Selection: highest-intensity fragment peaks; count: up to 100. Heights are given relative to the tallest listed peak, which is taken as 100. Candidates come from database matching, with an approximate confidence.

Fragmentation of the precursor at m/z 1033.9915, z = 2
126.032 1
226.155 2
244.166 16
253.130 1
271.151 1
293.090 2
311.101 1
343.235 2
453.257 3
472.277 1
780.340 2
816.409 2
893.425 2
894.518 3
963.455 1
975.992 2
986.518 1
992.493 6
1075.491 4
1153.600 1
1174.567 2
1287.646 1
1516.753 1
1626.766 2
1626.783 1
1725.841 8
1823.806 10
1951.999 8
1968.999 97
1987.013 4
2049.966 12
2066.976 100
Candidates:
* NRLS(+79.97)SAALVSGDNTEEVPK | 0.95
Modifications: phosphorylation on S4
Elemental formula: C82H140N25O35P
Calculated monoisotopic mass: 2065.9681 Da
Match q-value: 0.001
Neutral mass: 2065.968 Da
Order taken from the database: N1-R2, L3-S4, S5-A7, S10-D12, N13-E15, P18-K19
Interpreted peaks: [(226.155, "y2-H2O+"), (244.166, "y2+"), (271.151, "b2+"), (343.235, "y3+"), (453.257, "b4-H3PO4+"), (472.277, "y4+"), (780.340, "b7+"), (816.409, "y7+"), (893.425, "b8+"), (894.518, "b9-H3PO4+"), (992.493, "b9+"), (1075.491, "y10+"), (1153.600, "b12-H3PO4+"), (1174.567, "y11+"), (1287.646, "y12+"), (1516.753, "y15+"), (1626.766, "b16-H3PO4+"), (1725.841, "b17-H3PO4+"), (1823.806, "b17+"), (2066.976, "parent+")]

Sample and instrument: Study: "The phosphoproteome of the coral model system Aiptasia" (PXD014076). Species: Exaiptasia diaphana. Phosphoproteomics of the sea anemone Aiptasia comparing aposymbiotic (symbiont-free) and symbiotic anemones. Conditions of this sample: material: whole anemones; extract: TiO2 phosphopeptide enrichment after high pH fractionation. Enzyme used for proteolysis: trypsin. The software merged each recognised isotope cluster into one peak at charge 1.